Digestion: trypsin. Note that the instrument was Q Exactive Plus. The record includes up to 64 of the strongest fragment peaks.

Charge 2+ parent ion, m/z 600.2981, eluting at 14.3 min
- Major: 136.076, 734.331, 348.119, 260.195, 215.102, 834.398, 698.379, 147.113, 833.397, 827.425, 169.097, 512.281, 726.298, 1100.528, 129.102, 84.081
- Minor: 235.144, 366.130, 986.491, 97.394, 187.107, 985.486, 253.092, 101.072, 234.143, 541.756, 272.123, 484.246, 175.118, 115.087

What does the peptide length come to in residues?
A total of 11 residues.

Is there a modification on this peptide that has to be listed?
The answer is no.

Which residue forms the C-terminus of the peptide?
Lysine, written K.

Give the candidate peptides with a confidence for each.
- VDGTESVHDIK	99%

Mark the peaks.
ion	m/z
y1	147.113
y2	260.195
y4	512.281
y6	698.379
y7	827.425
y9	985.486
y10	1100.528
b2	215.102
b3	272.123
y1-H2O	129.102
y9-H2O²⁺	484.246
y10-H2O²⁺	541.756
a2	187.107
immonium K-NH3	84.081
y9 13C	986.491

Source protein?
DNA damage-binding protein 1 (NEZAVI_LOCUS2985, A0A9P0H362), residues 291 to 301.

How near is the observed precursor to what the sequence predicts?
The deviation from the calculated m/z of 600.2988 is -1.1 ppm.

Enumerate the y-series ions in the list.
y1, y2, y4, y6, y7, y9 and y10.